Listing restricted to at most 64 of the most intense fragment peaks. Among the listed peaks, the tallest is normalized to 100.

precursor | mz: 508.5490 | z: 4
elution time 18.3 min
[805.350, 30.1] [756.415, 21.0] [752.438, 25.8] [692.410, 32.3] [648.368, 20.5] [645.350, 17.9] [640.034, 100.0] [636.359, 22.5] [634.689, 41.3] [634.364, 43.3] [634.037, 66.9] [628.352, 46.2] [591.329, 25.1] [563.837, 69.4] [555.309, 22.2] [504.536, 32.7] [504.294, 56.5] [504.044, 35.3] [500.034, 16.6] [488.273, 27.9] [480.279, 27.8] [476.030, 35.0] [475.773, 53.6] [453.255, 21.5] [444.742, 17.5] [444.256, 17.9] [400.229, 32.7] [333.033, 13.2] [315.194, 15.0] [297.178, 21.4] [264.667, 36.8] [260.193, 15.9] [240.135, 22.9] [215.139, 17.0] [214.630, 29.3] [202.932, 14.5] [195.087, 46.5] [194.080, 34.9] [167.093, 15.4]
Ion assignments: 260.193 = y2; 648.368 = y5; 453.255 = y7 2+; 752.438 = y12 2+; 400.229 = b3; 264.667 = b4 2+; 315.194 = b5 2+; 563.837 = b9 2+; 628.352 = b10 2+; 692.410 = b11 2+; 591.329 = b14 3+; 634.037 = b15 3+; 444.256 = y7-H2O 2+; 444.742 = y7-NH3 2+; 636.359 = y10-H2O 2+; 504.044 = prec-H2O 4+; 504.294 = prec-NH3 4+; 215.139 = internal-TL
Call: RKDKTLLRDEKKMEKL (confidence 99%)
Mods: none | Calculated mass: 2030.1670 Da | Share of listed intensity explained: 46% | Bonds covered: 8 of 15 | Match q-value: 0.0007 | Protein match: Talin-1 (TLN1, Q9Y490) | Position in protein: 146-161 | Taxon: Homo sapiens | Neutral mass: 2030.167 Da

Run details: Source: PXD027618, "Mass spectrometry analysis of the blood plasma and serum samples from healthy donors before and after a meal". The sample was obtained from Homo sapiens. Experimental condition: material: blood serum; clinical group: healthy; extract: endogenous peptides (below 10 kDa ultrafiltrate, C18 desalted). Data were acquired on peptides that had not been treated with a protease. Acquired on Q Exactive HF.